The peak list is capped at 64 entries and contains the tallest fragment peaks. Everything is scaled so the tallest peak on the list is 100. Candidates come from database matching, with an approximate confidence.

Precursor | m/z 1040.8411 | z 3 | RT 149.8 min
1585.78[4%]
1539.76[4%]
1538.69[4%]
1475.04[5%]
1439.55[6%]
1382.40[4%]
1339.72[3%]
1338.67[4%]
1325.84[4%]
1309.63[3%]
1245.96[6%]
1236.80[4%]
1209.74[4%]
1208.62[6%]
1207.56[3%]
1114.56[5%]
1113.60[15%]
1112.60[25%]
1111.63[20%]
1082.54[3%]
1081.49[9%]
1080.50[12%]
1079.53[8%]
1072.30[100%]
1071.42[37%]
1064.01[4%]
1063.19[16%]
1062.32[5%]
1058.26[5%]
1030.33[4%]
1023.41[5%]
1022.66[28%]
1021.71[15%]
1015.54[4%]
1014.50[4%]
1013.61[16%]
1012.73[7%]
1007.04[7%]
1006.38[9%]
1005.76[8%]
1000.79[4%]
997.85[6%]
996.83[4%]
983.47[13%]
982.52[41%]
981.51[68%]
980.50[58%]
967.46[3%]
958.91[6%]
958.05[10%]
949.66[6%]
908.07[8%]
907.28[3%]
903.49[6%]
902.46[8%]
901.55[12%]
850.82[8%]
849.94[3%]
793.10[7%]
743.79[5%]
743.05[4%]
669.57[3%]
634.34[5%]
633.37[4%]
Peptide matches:
#1 [+229.1629]-HSSSC[+57.0215]LPLPEFVDNTQVPSYC[+57.0215]LNAR (confident, 99%)
Mods: a TMT 6/10/11-plex tag on the N-terminus, carbamidomethylation on C5 and carbamidomethylation on C21 | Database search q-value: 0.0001 | Protein: TBC1 domain family member 24 (TBC1D24, Q9ULP9) | Species: Homo sapiens | Precursor neutral mass: 3119.501 Da | Order not shown by the fragments: H1-L6, P7-L8, E10-F11, V12-D13, P18-Y20, C21-R25
Matched peaks:
- y5, 633.37
- b11^2, 743.05
- b13^2, 849.94
- b6, 901.55
- b6+i, 902.46
- b14^2, 907.28
- y8, 980.50
- y17^2, 1005.76
- b16^2, 1021.71
- b17^2, 1071.42
- y9, 1079.53
- b8, 1111.63
- y10, 1207.56
- b9, 1208.62
- b9+i, 1209.74

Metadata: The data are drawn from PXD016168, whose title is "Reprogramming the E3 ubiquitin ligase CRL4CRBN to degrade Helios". The origin of the sample is Homo sapiens. Conditions of this sample: run type: fraction series; strain: Jurkat; material: cells; health: T-cell acute lymphoblastic leukemia cell line; time: 4 hours; tmt channels: vehicle (DMSO) x3, ALV1 1 µM, ALV2 1 µM; fraction: 3. Protease for the digest: trypsin. These are CID spectra acquired on Orbitrap Fusion Lumos. Fragments were measured at unit resolution, so match them within 0.5 m/z.